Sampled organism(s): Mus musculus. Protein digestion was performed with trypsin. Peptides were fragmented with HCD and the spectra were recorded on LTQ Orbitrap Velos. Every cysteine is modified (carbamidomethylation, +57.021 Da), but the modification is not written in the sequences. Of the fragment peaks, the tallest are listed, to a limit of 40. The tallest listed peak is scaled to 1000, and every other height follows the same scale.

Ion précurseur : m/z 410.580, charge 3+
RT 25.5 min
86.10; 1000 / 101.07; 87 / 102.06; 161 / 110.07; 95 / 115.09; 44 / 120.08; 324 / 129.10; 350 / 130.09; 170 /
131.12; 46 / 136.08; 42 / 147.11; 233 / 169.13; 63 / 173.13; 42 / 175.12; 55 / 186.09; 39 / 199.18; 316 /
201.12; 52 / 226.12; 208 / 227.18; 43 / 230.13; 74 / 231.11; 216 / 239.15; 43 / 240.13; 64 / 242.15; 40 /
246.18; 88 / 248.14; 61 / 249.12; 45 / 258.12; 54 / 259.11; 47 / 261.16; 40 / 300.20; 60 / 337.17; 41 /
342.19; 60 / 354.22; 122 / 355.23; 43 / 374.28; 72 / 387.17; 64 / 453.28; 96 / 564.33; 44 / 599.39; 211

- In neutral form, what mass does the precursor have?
  The value is 1228.718 Da, the product of (m/z − 1.00728) and 3.

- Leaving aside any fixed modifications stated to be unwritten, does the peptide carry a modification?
  No modification to report.

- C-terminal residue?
  K, lysine.

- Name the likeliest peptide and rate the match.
  LIQFEPQKVK (firm, 99%)

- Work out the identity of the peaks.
  86.10 is Imm-L/I | 101.07 is Imm-Q | 102.06 is Imm-E | 120.08 is Imm-F | 129.10 is y1-H2O | 130.09 is y1-NH3 | 147.11 is y1 | 199.18 is a2 | 226.12 is internal PQ | 227.18 is b2 | 242.15 is internal IQ | 246.18 is y2 | 300.20 is y5 2+ | 354.22 is internal PQK | 355.23 is b3 | 374.28 is y3 | 453.28 is internal PQKV | 599.39 is y5

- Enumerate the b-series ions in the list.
  b2 and b3.

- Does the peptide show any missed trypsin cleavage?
  The sequence shows 1: after K8.

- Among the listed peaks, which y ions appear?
  y1, y2, y3 and y5.

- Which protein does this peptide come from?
  Recoverin (Rcvrn, P34057), residues 185 to 194.